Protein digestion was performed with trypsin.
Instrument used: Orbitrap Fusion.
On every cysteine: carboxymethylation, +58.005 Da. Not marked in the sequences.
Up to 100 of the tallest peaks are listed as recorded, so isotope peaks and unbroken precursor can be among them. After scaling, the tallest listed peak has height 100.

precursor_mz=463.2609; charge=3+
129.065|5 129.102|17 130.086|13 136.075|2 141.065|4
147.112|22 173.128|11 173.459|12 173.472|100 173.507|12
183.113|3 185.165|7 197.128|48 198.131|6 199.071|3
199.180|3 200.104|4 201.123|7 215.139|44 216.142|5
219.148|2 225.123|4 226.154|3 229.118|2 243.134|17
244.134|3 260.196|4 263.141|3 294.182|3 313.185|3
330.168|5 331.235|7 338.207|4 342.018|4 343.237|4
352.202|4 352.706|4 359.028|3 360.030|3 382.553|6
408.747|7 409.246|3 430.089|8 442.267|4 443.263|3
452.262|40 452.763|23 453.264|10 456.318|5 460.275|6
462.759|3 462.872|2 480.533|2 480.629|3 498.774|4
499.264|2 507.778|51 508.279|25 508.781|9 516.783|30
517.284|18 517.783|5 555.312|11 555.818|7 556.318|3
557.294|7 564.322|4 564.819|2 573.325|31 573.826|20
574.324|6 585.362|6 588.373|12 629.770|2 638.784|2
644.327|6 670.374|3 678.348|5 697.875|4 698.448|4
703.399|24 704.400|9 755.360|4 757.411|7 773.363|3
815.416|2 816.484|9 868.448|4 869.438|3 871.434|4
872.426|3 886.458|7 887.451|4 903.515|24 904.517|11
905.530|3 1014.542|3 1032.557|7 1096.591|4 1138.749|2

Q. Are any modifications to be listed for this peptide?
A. Negative.

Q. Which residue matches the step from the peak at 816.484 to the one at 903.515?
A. They sit 87.031 apart, and that matches serine (S) (residue mass 87.032).

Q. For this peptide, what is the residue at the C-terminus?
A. Lysine, K.

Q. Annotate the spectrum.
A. y(1) (147.112); y(2) (260.196); y(3) (331.235); y(4) (460.275); y(5) (588.373); y(6) (703.399); y(6)²⁺ (352.202); y(7) (816.484); y(7)²⁺ (408.747); y(8) (903.515); y(8)²⁺ (452.262); y(9) (1032.557); y(9)²⁺ (516.783); y(10)²⁺ (573.325); y(10)³⁺ (382.553); b(2) (243.134); y(1)-H2O (129.102); y(1)-NH3 (130.086); y(4)-H2O (442.267); y(9)-H2O (1014.542); y(9)-H2O²⁺ (507.778); y(10)-H2O²⁺ (564.322); b(2)-H2O (225.123); b(3)-H2O (338.207); a(2) (215.139); internal SL-CO (173.128); internal SL-H2O (183.113); internal SL (201.123); internal LD (229.118); internal LES (330.168); a(2)+i (216.142); y(7)²⁺+i (409.246); y(8)²⁺+i (452.763); y(8)²⁺+2i (453.264); y(9)-H2O²⁺+i (508.279); y(9)-H2O²⁺+2i (508.781); y(9)²⁺+i (517.284); y(9)²⁺+2i (517.783); y(10)-H2O²⁺+i (564.819); y(10)²⁺+i (573.826); y(10)²⁺+2i (574.324); y(6)+i (704.400); y(8)+i (904.517)

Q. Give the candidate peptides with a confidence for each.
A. ELLESLDKEAIK
Estimated confidence: confident